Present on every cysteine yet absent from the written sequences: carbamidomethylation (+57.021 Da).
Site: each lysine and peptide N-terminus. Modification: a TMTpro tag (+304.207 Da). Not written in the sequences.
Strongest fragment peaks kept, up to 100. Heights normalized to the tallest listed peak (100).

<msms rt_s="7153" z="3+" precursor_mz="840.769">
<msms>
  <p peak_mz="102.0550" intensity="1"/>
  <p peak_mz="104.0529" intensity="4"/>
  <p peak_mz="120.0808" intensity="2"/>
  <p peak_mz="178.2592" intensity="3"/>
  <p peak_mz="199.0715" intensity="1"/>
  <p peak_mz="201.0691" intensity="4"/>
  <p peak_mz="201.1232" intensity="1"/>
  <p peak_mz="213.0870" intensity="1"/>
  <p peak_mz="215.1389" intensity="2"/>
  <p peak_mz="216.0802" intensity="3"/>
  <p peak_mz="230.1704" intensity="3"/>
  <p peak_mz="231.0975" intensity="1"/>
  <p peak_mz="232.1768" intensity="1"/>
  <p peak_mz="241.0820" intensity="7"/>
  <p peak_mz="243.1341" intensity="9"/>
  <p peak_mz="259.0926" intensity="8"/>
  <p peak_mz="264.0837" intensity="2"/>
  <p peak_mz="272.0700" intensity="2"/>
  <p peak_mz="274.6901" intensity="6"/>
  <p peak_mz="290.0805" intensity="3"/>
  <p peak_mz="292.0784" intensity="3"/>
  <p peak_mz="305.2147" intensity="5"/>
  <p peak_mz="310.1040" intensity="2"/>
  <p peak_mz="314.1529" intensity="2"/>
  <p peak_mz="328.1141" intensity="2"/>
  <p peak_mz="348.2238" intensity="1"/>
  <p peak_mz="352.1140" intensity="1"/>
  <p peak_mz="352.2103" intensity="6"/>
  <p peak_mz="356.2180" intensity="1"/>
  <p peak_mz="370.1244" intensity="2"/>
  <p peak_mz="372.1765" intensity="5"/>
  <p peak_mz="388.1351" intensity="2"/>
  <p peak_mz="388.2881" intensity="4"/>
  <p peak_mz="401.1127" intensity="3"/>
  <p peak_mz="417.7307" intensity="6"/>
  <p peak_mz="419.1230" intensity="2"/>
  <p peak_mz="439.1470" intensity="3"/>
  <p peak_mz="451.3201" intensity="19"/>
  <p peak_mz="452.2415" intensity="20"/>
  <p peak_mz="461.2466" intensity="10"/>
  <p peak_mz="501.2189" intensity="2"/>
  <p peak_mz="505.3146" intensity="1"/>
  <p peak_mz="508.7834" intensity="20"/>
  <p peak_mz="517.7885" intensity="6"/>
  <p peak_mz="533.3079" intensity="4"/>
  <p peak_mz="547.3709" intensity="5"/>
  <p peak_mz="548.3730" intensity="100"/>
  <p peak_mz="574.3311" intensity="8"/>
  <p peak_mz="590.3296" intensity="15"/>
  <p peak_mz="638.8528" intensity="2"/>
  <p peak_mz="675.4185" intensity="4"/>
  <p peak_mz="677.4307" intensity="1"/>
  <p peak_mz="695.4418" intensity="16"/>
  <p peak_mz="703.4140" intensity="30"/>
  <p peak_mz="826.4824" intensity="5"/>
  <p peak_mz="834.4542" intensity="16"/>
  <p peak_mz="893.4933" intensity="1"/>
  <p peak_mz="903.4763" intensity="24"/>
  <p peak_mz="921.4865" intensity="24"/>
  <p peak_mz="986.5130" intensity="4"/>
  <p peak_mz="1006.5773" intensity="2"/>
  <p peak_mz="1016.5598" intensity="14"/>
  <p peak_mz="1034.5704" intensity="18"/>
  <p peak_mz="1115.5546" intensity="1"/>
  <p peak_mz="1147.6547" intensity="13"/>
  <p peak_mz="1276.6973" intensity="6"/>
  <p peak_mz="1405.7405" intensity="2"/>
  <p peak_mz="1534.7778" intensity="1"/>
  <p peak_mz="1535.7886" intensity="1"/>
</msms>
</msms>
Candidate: PMGIMSILEEECMFPK
Match confidence: 99%
Mods: only the fixed ones
Explained intensity: 79%
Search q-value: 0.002
Measured neutral mass: 2519.285 Da
Matched peaks: 548.3730 is y2, 703.4140 is b4, 921.4865 is b6, 903.4763 is b6-H2O, 451.3201 is y1, 1034.5704 is b7, 834.4542 is b5, 695.4418 is y3, 590.3296 is b3, 1016.5598 is b7-H2O, 1147.6547 is b8, 243.1341 is LE internal, 259.0926 is EE internal, 241.0820 is EE-H2O internal, 1276.6973 is b9, 274.6901 is y2++, 305.2147 is cleaved tag, 372.1765 is LEE internal, 826.4824 is y4, 533.3079 is b2, 104.0529 is immonium M, 986.5130 is y5, 675.4185 is a4, 292.0784 is CM internal, 290.0805 is EC internal, 401.1127 is EEC-H2O internal, 439.1470 is CMF internal, 120.0808 is immonium F, 1006.5773 is a7, 264.0837 is CM-CO internal, 370.1244 is EEE-H2O internal, 388.1351 is EEE internal, 419.1230 is EEC internal, 1405.7405 is b10, 215.1389 is LE-CO internal, 272.0700 is EC-H2O internal, 501.2189 is LEEE internal, 1535.7886 is b11 13C, 677.4307 is y3-H2O, 348.2238 is y3++, 1534.7778 is b11, 102.0550 is immonium E, 1115.5546 is y6, 893.4933 is a6, 356.2180 is ILE internal, 505.3146 is a2, 231.0975 is EE-CO internal, 201.1232 is SI internal

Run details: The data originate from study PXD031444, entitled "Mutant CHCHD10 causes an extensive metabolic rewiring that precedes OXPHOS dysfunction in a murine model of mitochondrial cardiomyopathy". The origin of the sample is Mus musculus. Conditions of this sample: material: heart. Proteolytic enzyme: trypsin. Instrument: Orbitrap Fusion Lumos; fragmentation: HCD.